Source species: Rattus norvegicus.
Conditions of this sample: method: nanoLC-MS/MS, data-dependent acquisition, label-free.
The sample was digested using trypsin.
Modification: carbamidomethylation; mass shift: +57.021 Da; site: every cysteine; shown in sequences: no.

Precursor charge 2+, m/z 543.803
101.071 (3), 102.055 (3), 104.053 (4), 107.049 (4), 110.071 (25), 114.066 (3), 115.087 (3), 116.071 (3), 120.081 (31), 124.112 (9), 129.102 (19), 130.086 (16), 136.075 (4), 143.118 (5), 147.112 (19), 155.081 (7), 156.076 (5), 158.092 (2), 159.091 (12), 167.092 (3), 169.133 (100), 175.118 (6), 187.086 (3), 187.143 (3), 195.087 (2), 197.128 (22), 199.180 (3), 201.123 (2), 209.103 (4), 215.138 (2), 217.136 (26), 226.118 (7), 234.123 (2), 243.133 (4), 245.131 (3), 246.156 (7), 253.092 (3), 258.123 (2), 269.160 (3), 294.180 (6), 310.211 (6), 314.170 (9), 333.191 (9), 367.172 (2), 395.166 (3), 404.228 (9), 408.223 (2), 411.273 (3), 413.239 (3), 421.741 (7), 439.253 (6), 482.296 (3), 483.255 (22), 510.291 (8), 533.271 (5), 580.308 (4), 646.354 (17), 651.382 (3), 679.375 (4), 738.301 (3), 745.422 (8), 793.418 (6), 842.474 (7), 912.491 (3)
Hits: {"LMPVLEAWK": 0.99}
Modified residues: none
Chemical formula: C52H83N11O12S
Backbone bonds with an ion: 7 of 8
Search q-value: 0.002
From protein: Apolipoprotein A-I (Apoa1, P04639)
Protein positions: 235-243
Species: Rattus norvegicus
Stretches of unproven order: L1-M2
Annotation:
101.071 3 ?
102.055 3 Imm-E
104.053 4 Imm-M
107.049 4 ?
110.071 25 ?
114.066 3 ?
115.087 3 ?
116.071 3 ?
120.081 31 ?
124.112 9 ?
129.102 19 y1-H2O
130.086 16 y1-NH3
136.075 4 ?
143.118 5 ?
147.112 19 y1
155.081 7 ?
156.076 5 ?
158.092 2 ?
159.091 12 Imm-W
167.092 3 ?
169.133 100 ?
175.118 6 ?
187.086 3 ?
187.143 3 ?
195.087 2 ?
197.128 22 ?
199.180 3 ?
201.123 2 ?
209.103 4 ?
215.138 2 ?
217.136 26 a2
226.118 7 ?
234.123 2 ?
243.133 4 ?
245.131 3 b2
246.156 7 ?
253.092 3 ?
258.123 2 ?
269.160 3 ?
294.180 6 ?
310.211 6 int(PVL)
314.170 9 int(LEA)
333.191 9 y2
367.172 2 ?
395.166 3 ?
404.228 9 y3
408.223 2 ?
411.273 3 ?
413.239 3 int(VLEA)
421.741 7 y7^2
439.253 6 int(PVLE)
482.296 3 ?
483.255 22 ?
510.291 8 int(PVLEA)
533.271 5 y4
580.308 4 ?
646.354 17 y5
651.382 3 ?
679.375 4 ?
738.301 3 ?
745.422 8 y6
793.418 6 ?
842.474 7 y7
912.491 3 ?